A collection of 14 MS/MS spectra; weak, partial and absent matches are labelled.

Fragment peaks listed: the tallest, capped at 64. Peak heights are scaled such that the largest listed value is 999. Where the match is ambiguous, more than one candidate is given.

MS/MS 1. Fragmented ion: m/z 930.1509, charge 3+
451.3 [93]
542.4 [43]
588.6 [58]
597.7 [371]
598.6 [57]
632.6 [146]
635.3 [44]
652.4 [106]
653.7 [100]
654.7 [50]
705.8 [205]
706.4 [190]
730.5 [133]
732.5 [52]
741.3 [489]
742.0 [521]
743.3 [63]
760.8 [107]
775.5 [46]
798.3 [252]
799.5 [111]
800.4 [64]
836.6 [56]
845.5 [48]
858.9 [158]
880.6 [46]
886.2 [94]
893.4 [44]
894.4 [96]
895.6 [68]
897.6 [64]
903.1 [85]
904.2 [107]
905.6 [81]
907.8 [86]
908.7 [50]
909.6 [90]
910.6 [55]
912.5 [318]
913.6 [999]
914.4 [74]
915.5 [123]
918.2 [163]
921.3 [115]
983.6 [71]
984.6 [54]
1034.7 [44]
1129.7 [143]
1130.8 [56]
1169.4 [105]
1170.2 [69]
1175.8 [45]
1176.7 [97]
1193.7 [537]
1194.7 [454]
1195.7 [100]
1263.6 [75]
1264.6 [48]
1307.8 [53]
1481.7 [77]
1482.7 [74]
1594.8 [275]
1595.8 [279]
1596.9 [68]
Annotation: y1 (451.3), y3 (652.4), y4 (799.5), y5 (912.5), y6 (983.6), y8 (1193.7), y8++ (597.7), y9++ (653.7), b4 (775.5), b8 (1263.6), b9++ (705.8), b10 (1481.7), b10++ (741.3), b11 (1594.8), b11++ (798.3), b13++ (903.1), b18++ (1169.4), y3-NH3 (635.3), y8-H2O (1175.8), y8-NH3 (1176.7), b10-H2O++ (732.5), y4 13C (800.4), y6 13C (984.6), y8 13C (1194.7), b8 13C (1264.6), b10 13C (1482.7), b11 13C (1595.8)
Interpretation: [TMTpro]-VNQEEEDDFAIPIALM[Oxidation]NSK[TMTpro] isolated at M+1
Probability correct: 85%
Close rivals: [TMTpro]-VN[Deamidated]QEEEDDFAIPIALM[Oxidation]NSK[TMTpro] (10%)
The 1 Da shift has two readings: isotope or deamidation.
Backbone bonds with an ion: 10 of 18
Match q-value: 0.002
Measured neutral mass: 2787.431 Da (M+1 peak)

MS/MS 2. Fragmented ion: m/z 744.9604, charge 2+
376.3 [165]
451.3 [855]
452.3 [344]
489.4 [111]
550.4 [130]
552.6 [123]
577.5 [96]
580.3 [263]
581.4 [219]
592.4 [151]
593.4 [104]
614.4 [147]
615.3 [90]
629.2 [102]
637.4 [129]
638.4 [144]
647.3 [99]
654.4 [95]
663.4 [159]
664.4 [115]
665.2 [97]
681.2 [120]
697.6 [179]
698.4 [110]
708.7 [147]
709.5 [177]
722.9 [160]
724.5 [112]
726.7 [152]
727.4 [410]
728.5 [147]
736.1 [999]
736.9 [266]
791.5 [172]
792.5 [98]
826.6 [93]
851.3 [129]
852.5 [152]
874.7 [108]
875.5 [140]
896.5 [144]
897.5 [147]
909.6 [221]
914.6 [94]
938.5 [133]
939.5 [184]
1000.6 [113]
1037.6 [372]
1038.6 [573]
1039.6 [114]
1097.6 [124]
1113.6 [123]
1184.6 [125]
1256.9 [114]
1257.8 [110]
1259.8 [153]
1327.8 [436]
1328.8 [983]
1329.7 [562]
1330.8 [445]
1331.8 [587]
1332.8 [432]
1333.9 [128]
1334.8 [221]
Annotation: y1 (451.3), y2 (614.4), y3 (727.4), y6 (1000.6), y7 (1113.6), b1 (376.3), b2 (489.4), b4 (647.3), b6 (875.5), b7 (1038.6), y3-H2O (709.5), y5-NH3 (896.5), p-H2O++ (736.1), y1 13C (452.3), y3 13C (728.5), b7 13C (1039.6)
Interpretation: [TMTpro]-ALSAN[Deamidated]LYK[TMTpro]
Probability correct: 65%
Close rivals: [TMTpro]-ALSANLYK[TMTpro] isolated at M+1 (20%); other (15%)
The 1 Da shift has two readings: isotope or deamidation.
Protein: Aluminum tubes, isoform G (alt, Q960Y8)
Measured neutral mass: 1487.906 Da

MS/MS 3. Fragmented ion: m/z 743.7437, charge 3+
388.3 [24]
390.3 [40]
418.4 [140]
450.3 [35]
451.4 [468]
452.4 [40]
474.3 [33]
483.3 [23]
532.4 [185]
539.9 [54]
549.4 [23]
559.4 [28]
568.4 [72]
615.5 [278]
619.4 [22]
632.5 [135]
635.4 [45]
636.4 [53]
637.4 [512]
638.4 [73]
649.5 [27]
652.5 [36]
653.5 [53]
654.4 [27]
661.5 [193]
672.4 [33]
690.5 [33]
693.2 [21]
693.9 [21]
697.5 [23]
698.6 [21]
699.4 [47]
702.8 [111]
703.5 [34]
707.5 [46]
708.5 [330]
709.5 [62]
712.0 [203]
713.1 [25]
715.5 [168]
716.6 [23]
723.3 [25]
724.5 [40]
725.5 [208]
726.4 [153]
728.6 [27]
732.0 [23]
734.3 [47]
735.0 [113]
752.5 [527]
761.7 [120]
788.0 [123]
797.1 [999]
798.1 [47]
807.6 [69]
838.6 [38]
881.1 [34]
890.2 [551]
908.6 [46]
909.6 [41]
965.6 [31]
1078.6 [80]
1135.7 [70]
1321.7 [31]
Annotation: y1 (451.4), y2 (637.4), y3 (708.5), y4 (807.6), y5 (908.6), b4 (649.5), b8 (965.6), b8++ (483.3), b9 (1078.6), b9++ (539.9), b10 (1135.7), b10++ (568.4), b11 (1321.7), b11++ (661.5), b12++ (712.0), b13++ (761.7), b14++ (797.1), b15++ (890.2), y2-H2O (619.4), y3-H2O (690.5), b8-H2O++ (474.3), b10-H2O++ (559.4), b12-H2O++ (702.8), b13-H2O++ (752.5), b14-H2O++ (788.0), y1 13C (452.4), y2 13C (638.4), y3 13C (709.5)
Interpretation: [TMTpro]-ATDGSGTALGWTVAWK[TMTpro]
Probability correct: 99%
Backbone bonds with an ion: 9 of 15
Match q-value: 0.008
Protein: Streptavidin (P22629)
Measured neutral mass: 2228.209 Da

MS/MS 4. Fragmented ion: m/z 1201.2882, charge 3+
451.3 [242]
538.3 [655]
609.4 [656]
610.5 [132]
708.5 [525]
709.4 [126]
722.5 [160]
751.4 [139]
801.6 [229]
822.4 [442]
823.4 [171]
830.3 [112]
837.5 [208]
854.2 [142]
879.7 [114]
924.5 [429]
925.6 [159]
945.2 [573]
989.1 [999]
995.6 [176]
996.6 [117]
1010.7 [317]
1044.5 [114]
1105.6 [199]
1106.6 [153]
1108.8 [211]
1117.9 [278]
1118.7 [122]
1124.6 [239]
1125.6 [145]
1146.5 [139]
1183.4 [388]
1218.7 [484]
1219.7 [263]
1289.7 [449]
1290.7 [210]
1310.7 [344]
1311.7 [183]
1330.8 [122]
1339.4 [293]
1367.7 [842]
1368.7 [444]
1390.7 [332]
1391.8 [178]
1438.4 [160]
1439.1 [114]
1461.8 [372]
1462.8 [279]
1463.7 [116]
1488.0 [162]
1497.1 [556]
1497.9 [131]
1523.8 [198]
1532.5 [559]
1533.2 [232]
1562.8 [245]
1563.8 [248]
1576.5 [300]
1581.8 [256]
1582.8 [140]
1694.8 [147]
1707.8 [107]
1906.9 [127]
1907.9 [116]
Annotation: y1 (451.3), y2 (538.3), y3 (609.4), y4 (708.5), y5 (837.5), y6 (924.5), y7 (995.6), y8 (1124.6), y10 (1310.7), y11 (1367.7), y13 (1581.8), y14 (1694.8), b4 (751.4), b5 (822.4), b8 (1105.6), b9 (1218.7), b10 (1289.7), b11 (1390.7), b12 (1461.8), b13 (1562.8), b15++ (854.2), b17 (1906.9), b18++ (1010.7), b20++ (1117.9), b21++ (1146.5), b25++ (1339.4), b28++ (1497.1), b29++ (1532.5), b17-H2O++ (945.2), b20-H2O++ (1108.8), b27-H2O++ (1438.4), y3 13C (610.5), y4 13C (709.4), b5 13C (823.4), y6 13C (925.6), y7 13C (996.6), y8 13C (1125.6), b9 13C (1219.7), b10 13C (1290.7), y10 13C (1311.7), y11 13C (1368.7), b11 13C (1391.8), b12 13C (1462.8), b13 13C (1563.8), y13 13C (1582.8), b17 13C (1907.9)
Interpretation: [TMTpro]-TTDEAPDALATATGSSIIDVGGEEASEVASK[TMTpro] isolated at M+1
Probability correct: 99%
Backbone bonds with an ion: 21 of 30
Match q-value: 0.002
Measured neutral mass: 3600.843 Da (M+1 peak)

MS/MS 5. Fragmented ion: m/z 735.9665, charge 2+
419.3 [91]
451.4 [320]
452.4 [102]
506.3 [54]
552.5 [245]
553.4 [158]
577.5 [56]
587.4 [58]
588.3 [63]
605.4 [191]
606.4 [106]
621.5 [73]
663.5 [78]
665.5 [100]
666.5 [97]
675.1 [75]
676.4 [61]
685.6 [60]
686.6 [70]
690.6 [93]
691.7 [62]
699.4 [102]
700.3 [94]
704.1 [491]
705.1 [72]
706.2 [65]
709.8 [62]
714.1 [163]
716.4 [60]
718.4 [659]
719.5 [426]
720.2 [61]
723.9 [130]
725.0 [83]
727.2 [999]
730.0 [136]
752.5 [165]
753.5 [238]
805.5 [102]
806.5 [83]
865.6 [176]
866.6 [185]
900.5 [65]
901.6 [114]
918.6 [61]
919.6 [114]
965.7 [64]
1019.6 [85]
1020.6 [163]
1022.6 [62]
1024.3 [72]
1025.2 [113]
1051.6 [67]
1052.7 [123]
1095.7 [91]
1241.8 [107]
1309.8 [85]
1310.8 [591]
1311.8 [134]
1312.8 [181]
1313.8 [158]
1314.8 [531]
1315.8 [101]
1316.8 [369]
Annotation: y1 (451.4), y2 (552.5), y3 (665.5), y4 (752.5), y5 (865.6), y7 (1051.6), b1 (419.3), b2 (506.3), b3 (605.4), b4 (718.4), b5 (805.5), b6 (918.6), b7 (1019.6), b3-H2O (587.4), b3-NH3 (588.3), b6-H2O (900.5), b6-NH3 (901.6), a3 (577.5), y1 13C (452.4)
Interpretation: [TMTpro]-NSVLSLTK[TMTpro] isolated at M+1
Probability correct: 99%
Backbone bonds with an ion: 7 of 7
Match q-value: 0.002
Protein: GH22266p (Dmel\CG13907, Q9W0L6)
Measured neutral mass: 1469.918 Da (M+1 peak)

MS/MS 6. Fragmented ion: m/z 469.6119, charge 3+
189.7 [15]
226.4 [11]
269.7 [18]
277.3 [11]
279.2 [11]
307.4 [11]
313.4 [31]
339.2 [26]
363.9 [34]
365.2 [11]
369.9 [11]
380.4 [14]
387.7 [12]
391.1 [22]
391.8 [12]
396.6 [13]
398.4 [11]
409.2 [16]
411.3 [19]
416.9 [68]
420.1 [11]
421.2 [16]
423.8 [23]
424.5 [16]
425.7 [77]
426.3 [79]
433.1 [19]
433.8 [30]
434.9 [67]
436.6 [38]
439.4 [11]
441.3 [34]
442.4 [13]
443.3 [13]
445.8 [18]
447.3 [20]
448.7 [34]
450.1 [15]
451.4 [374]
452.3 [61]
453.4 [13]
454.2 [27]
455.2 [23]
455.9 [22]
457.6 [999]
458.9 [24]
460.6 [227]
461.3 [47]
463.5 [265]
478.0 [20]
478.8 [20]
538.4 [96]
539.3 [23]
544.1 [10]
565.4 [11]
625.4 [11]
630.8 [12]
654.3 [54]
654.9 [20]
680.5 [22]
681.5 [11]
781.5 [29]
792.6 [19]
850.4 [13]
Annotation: y1 (451.4), y2 (538.4), y3++ (313.4), y4++ (363.9), y6++ (478.0), b3 (680.5), b4 (781.5), b5++ (434.9), p-H2O+++ (463.5), y2 13C (539.3), b3 13C (681.5)
Interpretation: [TMTpro]-FIDTSSK[TMTpro] isolated at M+1
Probability correct: 99%
Backbone bonds with an ion: 5 of 6
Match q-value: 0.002
Measured neutral mass: 1405.814 Da (M+1 peak)

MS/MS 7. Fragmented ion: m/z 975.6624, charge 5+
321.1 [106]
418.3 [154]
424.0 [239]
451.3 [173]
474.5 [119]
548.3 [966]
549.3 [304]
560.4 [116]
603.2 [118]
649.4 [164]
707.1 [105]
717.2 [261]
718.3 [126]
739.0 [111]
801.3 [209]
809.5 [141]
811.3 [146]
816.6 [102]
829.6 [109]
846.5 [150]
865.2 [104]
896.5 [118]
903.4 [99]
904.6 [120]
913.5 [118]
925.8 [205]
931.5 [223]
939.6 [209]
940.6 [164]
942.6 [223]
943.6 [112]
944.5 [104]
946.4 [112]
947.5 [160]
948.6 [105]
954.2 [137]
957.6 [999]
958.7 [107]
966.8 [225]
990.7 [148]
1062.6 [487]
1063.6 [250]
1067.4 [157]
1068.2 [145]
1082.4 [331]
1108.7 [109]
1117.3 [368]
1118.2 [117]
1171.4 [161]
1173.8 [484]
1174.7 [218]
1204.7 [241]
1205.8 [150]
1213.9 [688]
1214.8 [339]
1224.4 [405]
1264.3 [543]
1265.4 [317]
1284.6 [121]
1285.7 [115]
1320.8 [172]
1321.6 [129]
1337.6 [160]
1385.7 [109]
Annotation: y1 (451.3), y2 (548.3), y3 (649.4), y10++ (707.1), y19++ (1213.9), y20++ (1264.3), y21++ (1320.8), b1 (418.3), b3 (603.2), b5 (846.5), b6 (947.5), b7 (1062.6), b19++ (1173.8), b20++ (1224.4), b23-H2O++ (1385.7), y2 13C (549.3), b6 13C (948.6), b7 13C (1063.6)
Interpretation: [TMTpro]-IANNETDPADSWDVDDAVITPEDEEVEDAEFTEGEATPK[TMTpro] isolated at M+2
Probability correct: 80%
Close rivals: [TMTpro]-IANN[Deamidated]ETDPADSWDVDDAVITPEDEEVEDAEFTEGEATPK[TMTpro] isolated at M+1 (5%); other (15%)
The 1 Da shift has two readings: isotope or deamidation.
Protein: Elongation factor 1 alpha-like factor (eRF3, P91944)
Measured neutral mass: 4873.276 Da (M+2 peak)

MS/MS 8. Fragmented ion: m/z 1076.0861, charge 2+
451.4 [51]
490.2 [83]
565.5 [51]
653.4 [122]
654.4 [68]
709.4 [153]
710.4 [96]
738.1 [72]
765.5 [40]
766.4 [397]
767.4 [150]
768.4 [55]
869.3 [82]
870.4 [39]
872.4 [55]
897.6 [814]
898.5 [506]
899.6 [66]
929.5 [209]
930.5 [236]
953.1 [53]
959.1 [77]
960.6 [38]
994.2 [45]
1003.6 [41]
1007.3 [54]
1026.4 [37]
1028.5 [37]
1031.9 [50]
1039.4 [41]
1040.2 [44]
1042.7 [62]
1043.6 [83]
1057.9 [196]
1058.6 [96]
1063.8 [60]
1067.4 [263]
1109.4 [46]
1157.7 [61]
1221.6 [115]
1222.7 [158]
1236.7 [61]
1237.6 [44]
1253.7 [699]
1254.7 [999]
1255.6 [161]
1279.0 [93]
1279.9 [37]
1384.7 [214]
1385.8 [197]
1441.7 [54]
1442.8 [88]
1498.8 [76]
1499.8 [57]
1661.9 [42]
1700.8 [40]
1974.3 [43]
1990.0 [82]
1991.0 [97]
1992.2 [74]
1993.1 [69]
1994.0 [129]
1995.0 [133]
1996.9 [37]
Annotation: y1 (451.4), y2 (565.5), y4 (709.4), y5 (872.4), y6 (929.5), y7 (1042.7), y8 (1157.7), y9 (1254.7), y10 (1385.8), y11 (1498.8), y12 (1661.9), b2 (490.2), b3 (653.4), b4 (766.4), b5 (897.6), b8 (1222.7), b10 (1442.8), b11 (1499.8), b13 (1700.8), y9-H2O (1236.7), p-H2O++ (1067.4), b3 13C (654.4), b4 13C (767.4), b5 13C (898.5), y9 13C (1255.6)
Interpretation: [TMTpro]-GQYLMPN[Deamidated]IGYGSNK[TMTpro]
Probability correct: 90%
Backbone bonds with an ion: 12 of 13
Measured neutral mass: 2150.158 Da

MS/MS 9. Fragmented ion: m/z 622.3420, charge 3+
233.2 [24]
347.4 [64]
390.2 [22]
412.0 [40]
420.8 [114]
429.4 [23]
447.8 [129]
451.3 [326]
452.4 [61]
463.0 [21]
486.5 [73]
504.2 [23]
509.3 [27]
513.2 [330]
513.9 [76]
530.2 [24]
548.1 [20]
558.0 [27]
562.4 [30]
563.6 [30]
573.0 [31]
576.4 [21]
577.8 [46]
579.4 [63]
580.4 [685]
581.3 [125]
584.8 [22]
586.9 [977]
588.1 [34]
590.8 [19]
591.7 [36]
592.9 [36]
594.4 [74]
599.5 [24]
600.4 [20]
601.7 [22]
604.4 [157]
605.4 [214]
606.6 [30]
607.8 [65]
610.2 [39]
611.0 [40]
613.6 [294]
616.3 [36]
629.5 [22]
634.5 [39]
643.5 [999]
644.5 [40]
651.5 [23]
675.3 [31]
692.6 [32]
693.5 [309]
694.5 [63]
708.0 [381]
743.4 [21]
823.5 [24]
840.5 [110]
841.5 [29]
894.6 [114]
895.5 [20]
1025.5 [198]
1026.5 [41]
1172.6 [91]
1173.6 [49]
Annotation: y1 (451.3), y2 (580.4), y3 (693.5), y4 (840.5), y4++ (420.8), y8++ (607.8), b3 (594.4), b4 (651.5), b7 (894.6), b7++ (447.8), b8 (1025.5), b8++ (513.2), b9 (1172.6), b9++ (586.9), b10++ (643.5), b11++ (708.0), y2-H2O (562.4), b2-H2O (429.4), b3-H2O (576.4), b9-H2O++ (577.8), y1 13C (452.4), y2 13C (581.3), y3 13C (694.5), y4 13C (841.5), b7 13C (895.5), b8 13C (1026.5), b9 13C (1173.6)
Interpretation: [TMTpro]-AAFGN[Deamidated]GAMFIEK[TMTpro]
Probability correct: 95%
Backbone bonds with an ion: 7 of 11
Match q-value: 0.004
Protein: Pyruvate carboxylase (Pcb, Q0E9E2)
Measured neutral mass: 1864.004 Da

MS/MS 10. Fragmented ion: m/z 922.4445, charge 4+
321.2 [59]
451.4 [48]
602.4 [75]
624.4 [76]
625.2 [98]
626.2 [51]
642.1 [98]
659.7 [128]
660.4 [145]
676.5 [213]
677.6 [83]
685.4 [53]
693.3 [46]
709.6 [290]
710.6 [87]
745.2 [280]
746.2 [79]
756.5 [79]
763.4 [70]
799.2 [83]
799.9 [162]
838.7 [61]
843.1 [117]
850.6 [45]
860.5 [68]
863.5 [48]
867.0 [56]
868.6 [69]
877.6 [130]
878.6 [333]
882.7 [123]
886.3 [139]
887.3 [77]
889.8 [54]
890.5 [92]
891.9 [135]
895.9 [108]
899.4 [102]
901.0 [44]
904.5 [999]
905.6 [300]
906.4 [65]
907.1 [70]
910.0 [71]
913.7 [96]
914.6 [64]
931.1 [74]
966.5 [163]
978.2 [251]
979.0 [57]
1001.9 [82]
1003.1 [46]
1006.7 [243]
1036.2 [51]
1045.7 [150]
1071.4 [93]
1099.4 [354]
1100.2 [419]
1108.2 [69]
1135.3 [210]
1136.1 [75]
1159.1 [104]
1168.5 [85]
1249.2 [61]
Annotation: y7 (1168.5), y9++ (642.1), y10++ (685.4), y13++ (799.2), y16++ (913.7), y21++ (1099.4), y27+++ (899.4), b22++ (1001.9), b25-H2O++ (1100.2), b5 or y3-H2O (676.5)
Interpretation: [TMTpro]-GAGADGAEGAEGAVAGEGGAAASGAVSGGEDDDK[TMTpro]SR isolated at M+2
Probability correct: 85%
Close rivals: other (15%)
Backbone bonds with an ion: 8 of 35
Protein: Synapse-associated protein of 47 kDa (Sap47, Q960T2)
Measured neutral mass: 3685.749 Da (M+2 peak)

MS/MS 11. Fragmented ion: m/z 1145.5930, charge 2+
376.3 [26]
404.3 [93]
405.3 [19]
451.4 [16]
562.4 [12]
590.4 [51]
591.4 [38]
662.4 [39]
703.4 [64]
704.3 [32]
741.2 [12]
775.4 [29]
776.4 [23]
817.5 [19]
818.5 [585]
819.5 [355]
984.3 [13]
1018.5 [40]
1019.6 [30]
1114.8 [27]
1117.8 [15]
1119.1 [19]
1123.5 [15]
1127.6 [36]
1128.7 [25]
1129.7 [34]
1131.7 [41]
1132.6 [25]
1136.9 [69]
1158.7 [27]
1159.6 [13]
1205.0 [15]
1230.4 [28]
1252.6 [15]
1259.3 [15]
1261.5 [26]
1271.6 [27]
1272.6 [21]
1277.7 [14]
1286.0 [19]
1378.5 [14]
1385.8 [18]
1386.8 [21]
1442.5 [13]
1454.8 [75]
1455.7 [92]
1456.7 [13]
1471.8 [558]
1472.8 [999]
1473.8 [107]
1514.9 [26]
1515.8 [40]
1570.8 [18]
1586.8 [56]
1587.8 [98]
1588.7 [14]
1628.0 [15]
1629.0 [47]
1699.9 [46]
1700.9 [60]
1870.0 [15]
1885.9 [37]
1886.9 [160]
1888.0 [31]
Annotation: y3 (376.3), y5 (591.4), y6 (662.4), y7 (775.4), y11 (1261.5), y13 (1472.8), y14 (1587.8), y15 (1700.9), y16 (1886.9), b1 (404.3), b2 (590.4), b3 (703.4), b4 (818.5), b7 (1158.7), b8 (1271.6), b9 (1386.8), b10 (1515.8), b11 (1629.0), b12 (1699.9), y13-H2O (1454.8), y13-NH3 (1455.7), a2 (562.4), b1 13C (405.3), b3 13C (704.3), b4 13C (819.5), b7 13C (1159.6), b8 13C (1272.6), y13-NH3 13C (1456.7), y13 13C (1473.8), y14 13C (1588.7), y16 13C (1888.0)
Interpretation: [TMTpro]-VWLDPNEIN[Deamidated]EIANTNSR
Probability correct: 70%
Close rivals: [TMTpro]-VWLDPN[Deamidated]EINEIANTNSR (15%); other (15%)
These differ only in where the modification sits.
Protein: Large ribosomal subunit protein eL19 (RpL19, P36241)
Measured neutral mass: 2289.171 Da

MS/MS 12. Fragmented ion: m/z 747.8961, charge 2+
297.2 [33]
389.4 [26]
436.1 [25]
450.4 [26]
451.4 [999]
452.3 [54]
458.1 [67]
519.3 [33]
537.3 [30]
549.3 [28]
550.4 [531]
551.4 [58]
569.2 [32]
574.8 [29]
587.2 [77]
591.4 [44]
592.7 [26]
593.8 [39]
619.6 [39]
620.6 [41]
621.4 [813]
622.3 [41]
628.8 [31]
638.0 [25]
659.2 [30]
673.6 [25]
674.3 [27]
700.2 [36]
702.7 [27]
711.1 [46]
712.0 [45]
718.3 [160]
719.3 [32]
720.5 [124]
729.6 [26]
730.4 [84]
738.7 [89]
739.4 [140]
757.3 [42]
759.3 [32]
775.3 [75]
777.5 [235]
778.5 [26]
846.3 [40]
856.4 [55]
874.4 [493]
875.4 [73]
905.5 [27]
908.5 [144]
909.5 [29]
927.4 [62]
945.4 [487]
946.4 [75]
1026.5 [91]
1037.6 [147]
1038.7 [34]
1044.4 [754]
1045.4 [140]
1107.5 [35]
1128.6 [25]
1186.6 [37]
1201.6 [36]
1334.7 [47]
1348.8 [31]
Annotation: y1 (451.4), y2 (550.4), y3 (621.4), y4 (720.5), y5 (777.5), y6 (908.5), y7 (1037.6), y7++ (519.3), b5 (458.1), b6 (587.2), b7 (718.3), b8 (775.3), b9 (874.4), b10 (945.4), b11 (1044.4), b6-H2O (569.2), b7-H2O (700.2), b8-H2O (757.3), b9-H2O (856.4), b10-H2O (927.4), b11-H2O (1026.5), a9 (846.3), p-H2O++ (738.7), y1 13C (452.3), y2 13C (551.4), y3 13C (622.3), b7 13C (719.3), y5 13C (778.5), b9 13C (875.4), y6 13C (909.5), b10 13C (946.4), y7 13C (1038.7), b11 13C (1045.4)
Interpretation: DGDAVEMGVAVK[TMTpro]
Probability correct: 99%
Backbone bonds with an ion: 7 of 11
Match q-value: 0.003
Protein: receptor protein-tyrosine kinase (Alk, Q7KJ08)
Measured neutral mass: 1493.778 Da

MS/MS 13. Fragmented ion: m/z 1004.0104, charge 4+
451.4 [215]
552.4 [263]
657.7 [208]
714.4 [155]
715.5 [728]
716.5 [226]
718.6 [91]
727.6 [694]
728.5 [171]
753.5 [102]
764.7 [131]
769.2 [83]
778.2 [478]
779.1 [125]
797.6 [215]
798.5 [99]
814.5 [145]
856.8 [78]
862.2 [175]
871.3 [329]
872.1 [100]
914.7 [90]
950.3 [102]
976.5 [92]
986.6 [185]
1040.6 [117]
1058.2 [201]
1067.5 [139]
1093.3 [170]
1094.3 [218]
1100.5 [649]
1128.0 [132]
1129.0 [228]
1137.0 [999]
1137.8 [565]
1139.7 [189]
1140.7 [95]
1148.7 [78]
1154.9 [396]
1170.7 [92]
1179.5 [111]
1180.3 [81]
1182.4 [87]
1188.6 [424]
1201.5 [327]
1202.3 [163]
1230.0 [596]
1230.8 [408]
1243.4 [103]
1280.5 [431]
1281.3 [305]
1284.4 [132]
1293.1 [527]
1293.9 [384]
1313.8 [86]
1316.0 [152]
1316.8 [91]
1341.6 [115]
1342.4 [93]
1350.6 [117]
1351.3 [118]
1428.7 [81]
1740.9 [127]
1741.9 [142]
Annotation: y1 (451.4), y2 (552.4), y3 (715.5), y4 (814.5), y9 (1313.8), y9++ (657.7), y10 (1428.7), y11++ (764.7), y14++ (914.7), y15++ (950.3), y18++ (1137.0), y19++ (1201.5), y20++ (1230.0), y21++ (1280.5), y22++ (1316.0), b4 (753.5), b7 (1040.6), b8 (1139.7), b16++ (976.5), b17++ (1058.2), b19++ (1129.0), b20++ (1179.5), b22++ (1293.1), b23++ (1350.6), b20-H2O++ (1170.7), b22-H2O++ (1284.4), y3 13C (716.5), b8 13C (1140.7)
Interpretation: [TMTpro]-IYTATGEVDQ[Deamidated]ATGEPLYAATQVDPESGEVYTK[TMTpro]
Probability correct: 75%
Close rivals: other (25%)
Measured neutral mass: 4012.012 Da

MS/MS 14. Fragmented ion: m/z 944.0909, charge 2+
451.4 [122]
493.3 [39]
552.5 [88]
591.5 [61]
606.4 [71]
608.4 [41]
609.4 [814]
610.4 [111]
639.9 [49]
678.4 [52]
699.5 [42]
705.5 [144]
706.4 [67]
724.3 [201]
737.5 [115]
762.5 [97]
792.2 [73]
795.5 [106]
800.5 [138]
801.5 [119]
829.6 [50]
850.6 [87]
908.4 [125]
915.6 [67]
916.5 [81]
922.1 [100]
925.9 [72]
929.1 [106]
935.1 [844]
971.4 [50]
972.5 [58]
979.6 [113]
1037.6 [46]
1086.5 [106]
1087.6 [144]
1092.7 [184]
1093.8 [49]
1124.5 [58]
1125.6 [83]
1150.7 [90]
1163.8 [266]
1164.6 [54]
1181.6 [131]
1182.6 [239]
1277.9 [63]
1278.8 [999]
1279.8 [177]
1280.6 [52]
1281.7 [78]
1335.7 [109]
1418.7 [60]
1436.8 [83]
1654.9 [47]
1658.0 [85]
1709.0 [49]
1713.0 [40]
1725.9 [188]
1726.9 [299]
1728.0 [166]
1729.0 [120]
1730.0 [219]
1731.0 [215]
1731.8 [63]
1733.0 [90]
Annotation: y1 (451.4), y2 (552.5), y3 (609.4), y4 (724.3), y5 (795.5), y6 (908.4), y7 (1037.6), y8 (1150.7), b1 (737.5), b2 (850.6), b3 (979.6), b4 (1092.7), b5 (1163.8), b6 (1278.8), b6++ (639.9), b7 (1335.7), b8 (1436.8), y3-H2O (591.5), b8-H2O (1418.7), p-H2O++ (935.1), y3 13C (610.4), b4 13C (1093.8), b5 13C (1164.6), b6 13C (1279.8)
Interpretation: [TMTpro]-K[TMTpro]LEIAN[Deamidated]GTK[TMTpro]
Probability correct: 99%
Backbone bonds with an ion: 8 of 8
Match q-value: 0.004
Measured neutral mass: 1886.167 Da

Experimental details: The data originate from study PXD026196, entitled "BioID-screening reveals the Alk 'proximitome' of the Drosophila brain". Origin (species): Drosophila melanogaster. The study maps proteins in proximity to the receptor tyrosine kinase Alk in the Drosophila larval brain by in vivo proximity labelling with BirA*, TurboID and miniTurbo fused to endogenous Alk via CRISPR/Cas9 knock-in. Biotinylated proteins were enriched on streptavidin and quantified by multiplexed TMTpro LC-MS/MS against control brains. Streptavidin pull-down of biotinylated proteins from larval brains, on-bead LysC/trypsin digestion, TMTpro labelling, high-pH reversed-phase fractionation; nanoLC C18 on Orbitrap Fusion Lumos, data-dependent SPS-MS3 reporter quantitation. Experimental condition: material: larval brain; extract: streptavidin pull-down of biotinylated proteins. The digest was prepared with trypsin. Mass spectrometer: Orbitrap Fusion Lumos. Fragmentation method: CID. Fragment tolerance: 0.5 m/z.